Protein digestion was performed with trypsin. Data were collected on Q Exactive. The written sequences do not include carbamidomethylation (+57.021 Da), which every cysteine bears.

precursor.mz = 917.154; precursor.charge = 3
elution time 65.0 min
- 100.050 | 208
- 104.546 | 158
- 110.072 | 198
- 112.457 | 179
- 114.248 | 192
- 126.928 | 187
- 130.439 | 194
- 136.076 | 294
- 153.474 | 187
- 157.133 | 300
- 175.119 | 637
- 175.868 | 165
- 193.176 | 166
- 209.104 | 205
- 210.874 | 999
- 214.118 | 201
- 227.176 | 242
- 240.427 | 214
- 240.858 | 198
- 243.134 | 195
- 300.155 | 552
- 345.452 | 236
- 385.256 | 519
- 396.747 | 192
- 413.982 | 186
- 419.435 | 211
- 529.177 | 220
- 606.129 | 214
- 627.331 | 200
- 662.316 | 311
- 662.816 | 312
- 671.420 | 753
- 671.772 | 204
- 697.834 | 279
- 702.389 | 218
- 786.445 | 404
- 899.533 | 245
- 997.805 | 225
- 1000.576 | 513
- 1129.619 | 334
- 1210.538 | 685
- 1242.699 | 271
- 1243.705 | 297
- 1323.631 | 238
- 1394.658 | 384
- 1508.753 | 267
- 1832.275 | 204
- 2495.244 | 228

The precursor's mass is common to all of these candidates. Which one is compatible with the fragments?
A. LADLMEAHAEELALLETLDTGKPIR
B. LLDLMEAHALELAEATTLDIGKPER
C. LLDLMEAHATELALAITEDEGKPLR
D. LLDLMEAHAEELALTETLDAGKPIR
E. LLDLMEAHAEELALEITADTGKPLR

Pick A, LADLMEAHAEELALLETLDTGKPIR.

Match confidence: very strong
Matched peaks:
y1 175.119
y3 385.256
y6 671.420
y7 786.445
y8 899.533
y9 1000.576
y10 1129.619
y11 1242.699
b3 300.155
b11 1210.538
b12 1323.631
b12^2 662.316
b13 1394.658
b13^2 697.834
a2 157.133
internal AH 209.104
internal LL 227.176
internal EL 243.134
imm(H) 110.072
b12^2+i 662.816
y11+i 1243.705